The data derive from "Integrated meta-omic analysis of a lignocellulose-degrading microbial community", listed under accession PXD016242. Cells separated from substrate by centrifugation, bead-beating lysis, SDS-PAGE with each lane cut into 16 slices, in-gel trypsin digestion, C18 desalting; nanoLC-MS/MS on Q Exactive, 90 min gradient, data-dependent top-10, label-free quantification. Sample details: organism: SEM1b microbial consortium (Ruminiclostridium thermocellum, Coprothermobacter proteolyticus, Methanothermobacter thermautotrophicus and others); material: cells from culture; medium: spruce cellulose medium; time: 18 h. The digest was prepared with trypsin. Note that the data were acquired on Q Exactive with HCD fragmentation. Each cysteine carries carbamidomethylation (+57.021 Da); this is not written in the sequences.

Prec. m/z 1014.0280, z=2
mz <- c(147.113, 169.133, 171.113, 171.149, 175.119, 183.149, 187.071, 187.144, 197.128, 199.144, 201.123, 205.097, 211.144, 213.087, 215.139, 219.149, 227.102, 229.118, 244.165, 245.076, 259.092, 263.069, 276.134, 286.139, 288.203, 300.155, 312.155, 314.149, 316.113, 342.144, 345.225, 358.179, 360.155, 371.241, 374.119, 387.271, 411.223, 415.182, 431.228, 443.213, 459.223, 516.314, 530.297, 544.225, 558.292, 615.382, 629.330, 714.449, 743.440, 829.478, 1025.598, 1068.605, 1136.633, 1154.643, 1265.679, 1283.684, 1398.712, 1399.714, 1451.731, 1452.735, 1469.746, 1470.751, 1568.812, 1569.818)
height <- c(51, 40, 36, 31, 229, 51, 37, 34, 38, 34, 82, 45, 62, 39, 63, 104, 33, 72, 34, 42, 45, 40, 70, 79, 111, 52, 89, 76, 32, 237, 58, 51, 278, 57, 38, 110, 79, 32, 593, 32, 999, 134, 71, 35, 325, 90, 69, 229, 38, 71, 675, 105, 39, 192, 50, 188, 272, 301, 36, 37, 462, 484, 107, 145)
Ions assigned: 169.133 [int. PV-CO], 171.113 [int. VA], 171.149 [int. VV-CO], 175.119 [y1+], 187.071 [int. AD], 197.128 [int. PV], 199.144 [int. VV], 201.123 [int. VE-CO], 213.087 [b2+], 227.102 [int. EP], 229.118 [int. VE], 245.076 [int. DE], 259.092 [int. EE], 286.139 [int. VAD], 288.203 [y2+], 312.155 [int. PVD], 316.113 [int. ADE], 342.144 [b3-H2O+], 360.155 [b3+], 374.119 [int. DEE], 387.271 [y3+], 411.223 [int. PVDV], 415.182 [int. VADE], 431.228 [a4+], 443.213 [int. DVVE], 459.223 [b4+], 516.314 [y4+], 530.297 [a5+], 558.292 [b5+], 615.382 [y5+], 629.330 [b6+], 714.449 [y6+], 829.478 [y7+], 1025.598 [y9+], 1136.633 [y10-H2O+], 1154.643 [y10+], 1265.679 [y11-H2O+], 1283.684 [y11+], 1398.712 [y12+], 1399.714 [y12+ isotope], 1451.731 [y13-H2O+], 1452.735 [y13-H2O+ isotope], 1469.746 [y13+], 1470.751 [y13+ isotope], 1568.812 [y14+], 1569.818 [y14+ isotope]
Interpretation: (-17.03)-QTFVVADEEPVDVVEVLR - high
Molecular formula: C91H143N21O31; Precursor mass error: +7.7 ppm; Matched intensity: 88%; Bond coverage: 15 of 17; Source protein: Inositol-3-phosphate synthase (DNK57_05655, A0A842YPJ7); Position in protein: 111-128; Protein's organism: Methanothermobacter thermautotrophicus; Precursor neutral mass: 2026.041 Da; Residues the ladder does not order: Q1-T2, P10-V11